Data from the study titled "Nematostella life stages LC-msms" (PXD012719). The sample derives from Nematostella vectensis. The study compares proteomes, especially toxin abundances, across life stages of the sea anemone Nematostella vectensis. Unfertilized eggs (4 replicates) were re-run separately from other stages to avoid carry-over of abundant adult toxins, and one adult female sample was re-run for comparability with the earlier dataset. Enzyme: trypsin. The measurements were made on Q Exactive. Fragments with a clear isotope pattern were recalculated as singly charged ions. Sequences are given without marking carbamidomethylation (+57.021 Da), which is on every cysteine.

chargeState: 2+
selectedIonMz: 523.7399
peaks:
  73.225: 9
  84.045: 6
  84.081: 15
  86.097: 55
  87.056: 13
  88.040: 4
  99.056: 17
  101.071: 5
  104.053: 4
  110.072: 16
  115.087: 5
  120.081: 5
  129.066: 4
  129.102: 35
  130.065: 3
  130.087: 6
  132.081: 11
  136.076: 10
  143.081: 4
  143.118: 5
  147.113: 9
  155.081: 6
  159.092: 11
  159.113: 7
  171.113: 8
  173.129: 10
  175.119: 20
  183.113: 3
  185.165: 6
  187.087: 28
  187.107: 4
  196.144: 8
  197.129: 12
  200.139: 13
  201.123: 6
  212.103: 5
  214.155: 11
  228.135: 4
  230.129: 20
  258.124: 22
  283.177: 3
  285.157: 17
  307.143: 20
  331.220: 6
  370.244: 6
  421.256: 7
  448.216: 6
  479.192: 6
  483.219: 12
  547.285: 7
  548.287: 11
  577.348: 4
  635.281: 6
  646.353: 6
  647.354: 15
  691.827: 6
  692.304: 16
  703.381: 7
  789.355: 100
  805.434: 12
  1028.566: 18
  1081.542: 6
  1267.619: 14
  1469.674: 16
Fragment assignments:
y1 +K	147.113
y2 +C	307.143
y4 +GD	479.192
y6 +GV	635.281
y7 +G	692.304
y8 +P	789.355
b2 +AW	258.124
y1-H2O	129.102
y1-NH3	130.087
a2	230.129
internal PGG	212.103
internal PGGVGD	483.219
Imm-K-NH3	84.081
Imm-D	88.040
Imm-W	159.092
Candidates, best first:
1. AWPGGVGDCK (99%)
Modified residues: only the fixed ones | Mass error: +0.1 ppm | Cleavages seen: 6 of 9 | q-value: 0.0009 | Protein: Branched-chain-amino-acid aminotransferase (v1g246094, A7SLW1) | Position in protein: 231-240 | Neutral mass: 1045.465 Da | Order taken from the database: A1-W2, G5-V6, G7-D8